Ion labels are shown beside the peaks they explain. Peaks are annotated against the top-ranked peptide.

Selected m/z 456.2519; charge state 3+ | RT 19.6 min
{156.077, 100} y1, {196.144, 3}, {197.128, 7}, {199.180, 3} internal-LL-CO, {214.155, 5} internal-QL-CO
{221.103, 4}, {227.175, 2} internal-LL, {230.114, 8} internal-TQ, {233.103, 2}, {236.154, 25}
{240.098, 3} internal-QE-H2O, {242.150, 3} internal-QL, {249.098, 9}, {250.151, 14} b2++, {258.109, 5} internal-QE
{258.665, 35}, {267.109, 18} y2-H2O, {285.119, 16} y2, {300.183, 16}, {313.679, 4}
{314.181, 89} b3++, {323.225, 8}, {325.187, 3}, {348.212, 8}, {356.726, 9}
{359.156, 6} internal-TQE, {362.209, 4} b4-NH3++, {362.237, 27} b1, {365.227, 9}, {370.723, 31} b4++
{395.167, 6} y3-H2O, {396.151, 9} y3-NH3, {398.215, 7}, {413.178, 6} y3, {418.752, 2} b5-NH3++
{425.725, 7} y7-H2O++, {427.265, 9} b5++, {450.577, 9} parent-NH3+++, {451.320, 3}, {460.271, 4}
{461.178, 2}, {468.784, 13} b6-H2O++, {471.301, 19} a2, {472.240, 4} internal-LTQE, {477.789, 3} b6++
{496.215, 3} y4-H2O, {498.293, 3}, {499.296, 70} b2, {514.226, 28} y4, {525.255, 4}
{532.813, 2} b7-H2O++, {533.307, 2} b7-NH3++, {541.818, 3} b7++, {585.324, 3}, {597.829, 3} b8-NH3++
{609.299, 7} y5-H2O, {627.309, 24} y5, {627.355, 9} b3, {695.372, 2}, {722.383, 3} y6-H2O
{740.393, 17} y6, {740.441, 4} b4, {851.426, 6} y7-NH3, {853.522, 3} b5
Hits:
- (tmtpro)-GHQLLTQEH | 99%
Modified residues: a TMTpro tag on the N-terminus
Formula: C53[13C]7H96N16[15N]2O18
Calculated mass: 1365.7326 Da
Precursor mass error: +1.0 ppm
Explained intensity: 78%
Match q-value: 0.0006
Protein's organism: Mus musculus
Observed mass: 1365.734 Da
Peptide ends: one end was not made by the enzyme
Order not fixed by the main ion series: none

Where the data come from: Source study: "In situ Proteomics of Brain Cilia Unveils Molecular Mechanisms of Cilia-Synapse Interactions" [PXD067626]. Sample organism: Mus musculus. Conditions of this sample: extract: streptavidin-enriched biotinylated proteins; fraction: fraction 3. Enzymatic digestion was performed using trypsin. Fragmentation by HCD.